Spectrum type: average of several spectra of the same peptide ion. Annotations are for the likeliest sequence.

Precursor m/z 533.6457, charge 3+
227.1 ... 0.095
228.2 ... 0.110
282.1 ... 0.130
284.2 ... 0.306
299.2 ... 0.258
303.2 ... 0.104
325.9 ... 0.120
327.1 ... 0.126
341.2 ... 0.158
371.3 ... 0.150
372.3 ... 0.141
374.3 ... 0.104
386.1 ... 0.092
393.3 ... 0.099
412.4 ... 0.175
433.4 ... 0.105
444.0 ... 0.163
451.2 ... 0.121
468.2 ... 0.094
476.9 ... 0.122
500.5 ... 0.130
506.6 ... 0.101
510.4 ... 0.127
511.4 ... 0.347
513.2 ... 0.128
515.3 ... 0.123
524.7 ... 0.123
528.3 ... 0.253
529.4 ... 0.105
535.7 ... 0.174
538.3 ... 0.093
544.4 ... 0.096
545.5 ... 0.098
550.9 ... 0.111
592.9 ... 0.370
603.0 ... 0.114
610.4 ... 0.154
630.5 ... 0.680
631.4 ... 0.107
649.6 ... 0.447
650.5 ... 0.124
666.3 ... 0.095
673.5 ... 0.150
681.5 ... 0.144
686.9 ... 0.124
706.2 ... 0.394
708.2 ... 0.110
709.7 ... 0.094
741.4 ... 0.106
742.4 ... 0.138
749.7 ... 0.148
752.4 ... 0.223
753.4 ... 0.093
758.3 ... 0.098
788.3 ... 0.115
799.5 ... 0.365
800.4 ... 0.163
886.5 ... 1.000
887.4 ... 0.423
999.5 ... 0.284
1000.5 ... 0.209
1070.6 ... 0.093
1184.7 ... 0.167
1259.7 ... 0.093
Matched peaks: y8 (886.5), y12++ (649.6), y8 13C (887.4), y13++ (706.2), y11++ (592.9), y7 (799.5), b3-H2O (284.2), y9 (999.5), y4 (528.3), y9 13C (1000.5), y11 (1184.7), y8++ (444.0), y14++ (749.7), y6 (742.4), y9++ (500.5), b10-H2O++ (476.9), y4 13C (529.4), y10 (1070.6)
Top candidate: TSLINAISGLTRPQK (prob. 99%)
Mods: none
Calculated monoisotopic mass: 1597.9152 Da
Intensity explained: 44%
Cleavages seen: 10 of 14
Species: Escherichia coli
Residues whose order the peaks leave open: L10-T11, R12-K15

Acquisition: The analysed material came from Escherichia coli. Fragmented by HCD. Fragment masses are of low resolution, good to about 0.5 m/z.